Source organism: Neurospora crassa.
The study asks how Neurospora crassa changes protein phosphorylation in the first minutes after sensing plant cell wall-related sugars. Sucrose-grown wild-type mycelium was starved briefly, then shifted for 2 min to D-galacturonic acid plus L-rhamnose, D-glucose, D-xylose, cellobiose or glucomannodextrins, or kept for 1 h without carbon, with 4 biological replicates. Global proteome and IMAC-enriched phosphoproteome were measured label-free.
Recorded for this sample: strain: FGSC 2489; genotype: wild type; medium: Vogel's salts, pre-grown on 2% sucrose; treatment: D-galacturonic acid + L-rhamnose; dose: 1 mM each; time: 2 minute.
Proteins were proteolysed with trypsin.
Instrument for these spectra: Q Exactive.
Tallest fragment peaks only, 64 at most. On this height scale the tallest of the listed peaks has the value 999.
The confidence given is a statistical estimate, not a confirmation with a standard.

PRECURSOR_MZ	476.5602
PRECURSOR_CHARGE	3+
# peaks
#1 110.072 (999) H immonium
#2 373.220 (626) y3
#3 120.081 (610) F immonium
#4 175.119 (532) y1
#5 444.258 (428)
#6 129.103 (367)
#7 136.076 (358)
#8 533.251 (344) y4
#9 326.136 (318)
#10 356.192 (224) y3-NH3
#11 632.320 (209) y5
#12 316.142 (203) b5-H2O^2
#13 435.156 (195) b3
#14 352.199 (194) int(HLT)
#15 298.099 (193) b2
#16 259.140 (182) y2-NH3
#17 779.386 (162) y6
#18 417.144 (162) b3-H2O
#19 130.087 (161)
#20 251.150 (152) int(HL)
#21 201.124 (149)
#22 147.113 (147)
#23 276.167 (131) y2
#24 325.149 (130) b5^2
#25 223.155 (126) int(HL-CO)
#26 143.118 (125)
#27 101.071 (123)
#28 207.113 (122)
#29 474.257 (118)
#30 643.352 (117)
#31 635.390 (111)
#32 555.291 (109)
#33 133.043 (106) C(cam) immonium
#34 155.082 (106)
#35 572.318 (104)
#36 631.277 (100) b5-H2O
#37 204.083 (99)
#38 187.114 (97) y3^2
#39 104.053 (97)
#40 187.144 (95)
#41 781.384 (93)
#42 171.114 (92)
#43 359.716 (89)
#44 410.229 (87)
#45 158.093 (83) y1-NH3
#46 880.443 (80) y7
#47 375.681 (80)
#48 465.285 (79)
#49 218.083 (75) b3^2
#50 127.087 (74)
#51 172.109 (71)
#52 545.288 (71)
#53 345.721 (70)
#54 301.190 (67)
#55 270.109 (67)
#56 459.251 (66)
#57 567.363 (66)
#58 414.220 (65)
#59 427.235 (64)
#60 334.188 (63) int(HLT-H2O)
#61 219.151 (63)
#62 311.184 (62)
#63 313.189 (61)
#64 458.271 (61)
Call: HC[+57.0215]HLTFVC[+57.0215]PTR
Chance of being right: 99%
Next best: nothing close
Mods: carbamidomethylation on C2 and carbamidomethylation on C8
Error: -0.7 ppm
Protein: Protein arginine N-methyltransferase (pp-2, V5INM3)
Protein's organism: Neurospora crassa
Order not fixed by the main ion series: H1-C2